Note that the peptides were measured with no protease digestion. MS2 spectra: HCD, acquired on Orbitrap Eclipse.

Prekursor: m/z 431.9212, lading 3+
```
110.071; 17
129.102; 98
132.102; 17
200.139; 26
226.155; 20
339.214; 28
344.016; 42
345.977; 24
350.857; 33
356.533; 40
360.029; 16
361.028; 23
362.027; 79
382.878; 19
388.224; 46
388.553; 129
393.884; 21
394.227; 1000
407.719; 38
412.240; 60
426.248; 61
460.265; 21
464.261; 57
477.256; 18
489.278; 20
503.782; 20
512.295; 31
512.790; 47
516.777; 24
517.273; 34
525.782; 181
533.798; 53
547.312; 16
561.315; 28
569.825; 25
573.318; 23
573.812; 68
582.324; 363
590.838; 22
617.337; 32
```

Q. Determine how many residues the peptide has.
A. It has 11 residues.

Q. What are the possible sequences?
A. LPRGPRQNSRL [99%]

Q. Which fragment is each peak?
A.
132.10,y1
489.28,y4
617.34,y5
464.26,y8^2+
590.84,y10^2+
394.23,y10^3+
339.21,b6^2+
460.27,b8^2+
503.78,b9^2+
533.80,y9-17^2+
582.32,y10-17^2+
573.32,b10-17^2+
426.25,parent-17^3+